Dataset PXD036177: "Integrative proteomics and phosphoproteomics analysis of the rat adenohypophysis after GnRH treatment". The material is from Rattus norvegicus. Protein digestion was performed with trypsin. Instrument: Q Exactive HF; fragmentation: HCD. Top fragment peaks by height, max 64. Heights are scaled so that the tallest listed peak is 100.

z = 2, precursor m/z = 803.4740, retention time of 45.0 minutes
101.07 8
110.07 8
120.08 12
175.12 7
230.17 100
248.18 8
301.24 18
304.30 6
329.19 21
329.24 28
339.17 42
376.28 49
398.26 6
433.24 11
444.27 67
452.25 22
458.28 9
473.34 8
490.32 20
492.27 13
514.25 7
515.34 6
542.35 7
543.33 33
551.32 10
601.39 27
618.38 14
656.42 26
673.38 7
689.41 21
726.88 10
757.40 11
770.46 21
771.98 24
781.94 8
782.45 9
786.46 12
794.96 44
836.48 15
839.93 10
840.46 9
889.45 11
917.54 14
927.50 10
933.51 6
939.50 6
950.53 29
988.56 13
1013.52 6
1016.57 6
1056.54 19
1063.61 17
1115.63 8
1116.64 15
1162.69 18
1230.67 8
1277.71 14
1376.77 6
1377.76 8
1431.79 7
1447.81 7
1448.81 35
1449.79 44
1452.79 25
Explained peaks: 376.28 = y1, 490.32 = y2, 618.38 = y3, 689.41 = y4, 836.48 = y5, 950.53 = y6, 1063.61 = y7, 1162.69 = y8, 1277.71 = y9, 329.24 = b1, 444.27 = b2, 543.33 = b3, 656.42 = b4, 770.46 = b5, 917.54 = b6, 988.56 = b7, 1116.64 = b8, 1230.67 = b9, 933.51 = y6-NH3, 301.24 = a1, 515.34 = a3, 794.96 = precursor-NH3(2+), 101.07 = immonium Q, 120.08 = immonium F, 230.17 = tag ion
Best hit: (+229.16)-VDVINFAQNK(+229.16)
Est. probability: 99%
Elemental formula: C67[13C]8H122N16[15N]2O20
Theoretical neutral mass: 1604.9292 Da
Intensity explained: 55%
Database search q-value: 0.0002
Measured neutral mass: 1604.933 Da